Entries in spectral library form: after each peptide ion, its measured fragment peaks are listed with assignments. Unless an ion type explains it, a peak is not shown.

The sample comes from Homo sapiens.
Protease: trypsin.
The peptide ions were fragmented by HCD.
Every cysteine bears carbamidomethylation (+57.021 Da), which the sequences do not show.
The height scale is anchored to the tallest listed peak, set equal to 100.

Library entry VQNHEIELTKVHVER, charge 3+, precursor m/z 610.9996
175.1190 59 y1
228.1337 18 b2
230.1495 18 internal TK
252.1088 25 internal NH
270.6480 40 y4 2+
320.1833 14 y5 2+
381.1510 17 internal NHE
403.2300 28 y3
540.2886 100 y4
608.2776 19 b5
639.3563 82 y5
667.8755 15 y11-H2O 2+
721.3614 16 b6
745.4145 14 y12 2+
767.4534 30 y6
802.4338 14 y13 2+
850.4051 25 b7
868.4984 32 y7
963.4951 12 b8
981.5925 13 y8
1110.6263 30 y9
1223.7123 26 y10
1352.7526 15 y11
Confidence: almost certain

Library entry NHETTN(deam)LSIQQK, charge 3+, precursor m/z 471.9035
129.1022 17 y1-H2O
147.1131 4 y1
173.1283 9 internal LS-CO
183.1124 4 internal LS-H2O
201.1234 8 internal LS
252.1087 19 b2
257.1595 4 y2-H2O
258.1456 9 y2-NH3
275.1731 8 y2
381.1504 6 b3
385.2199 28 y3-H2O
386.2015 29 y3-NH3
403.2297 18 y3
482.2014 8 b4
516.3156 49 y4
586.3300 6 y5-NH3
603.3467 100 y5
650.3177 5 y11 2+
681.2413 4 b6-NH3
698.2776 59 b6
716.4246 6 y6
811.3647 7 b7
Confidence: almost certain